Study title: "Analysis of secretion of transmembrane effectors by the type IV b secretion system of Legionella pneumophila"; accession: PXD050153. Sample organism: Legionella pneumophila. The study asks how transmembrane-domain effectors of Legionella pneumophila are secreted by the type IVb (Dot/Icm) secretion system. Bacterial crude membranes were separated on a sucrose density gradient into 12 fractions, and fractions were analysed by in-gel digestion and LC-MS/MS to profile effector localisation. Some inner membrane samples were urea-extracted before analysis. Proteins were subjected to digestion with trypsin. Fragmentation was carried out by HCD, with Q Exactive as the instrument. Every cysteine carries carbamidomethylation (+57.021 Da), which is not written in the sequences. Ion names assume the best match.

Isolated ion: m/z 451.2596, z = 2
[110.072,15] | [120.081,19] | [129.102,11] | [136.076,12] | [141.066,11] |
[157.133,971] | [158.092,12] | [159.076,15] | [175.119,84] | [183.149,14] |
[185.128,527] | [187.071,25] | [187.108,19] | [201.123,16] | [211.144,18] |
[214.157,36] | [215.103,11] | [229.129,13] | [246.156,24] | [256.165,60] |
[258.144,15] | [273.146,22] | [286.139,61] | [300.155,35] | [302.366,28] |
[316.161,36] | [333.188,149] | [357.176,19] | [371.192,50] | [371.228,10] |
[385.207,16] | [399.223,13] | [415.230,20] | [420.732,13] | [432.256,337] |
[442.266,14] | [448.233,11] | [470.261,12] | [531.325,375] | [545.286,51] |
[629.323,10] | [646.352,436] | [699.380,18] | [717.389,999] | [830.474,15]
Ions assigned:
ion	m/z
y1	175.119
y2	246.156
y3	333.188
y4	432.256
y5	531.325
y6	646.352
y7	717.389
y8	830.474
b2	185.128
b3	256.165
b4	371.192
b5	470.261
y1-NH3	158.092
y2-NH3	229.129
y3-NH3	316.161
y4-NH3	415.230
y6-NH3	629.323
y7-H2O	699.380
a2	157.133
a5	442.266
internal SA-H2O	141.066
internal SA	159.076
internal AD	187.071
internal VS	187.108
internal DV	215.103
internal VSA	258.144
internal ADV	286.139
internal LAD	300.155
internal ADVV	385.207
internal LADV	399.223
Proposed sequence: ALADVVSAR [near certain]
Modified residues: none
Elemental formula: C38H68N12O13
Theoretical neutral mass: 900.5029 Da
Explained intensity: 94%
Backbone bonds with an ion: 8 of 8
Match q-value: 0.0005
Neutral mass: 900.505 Da
Residues the ladder does not order: none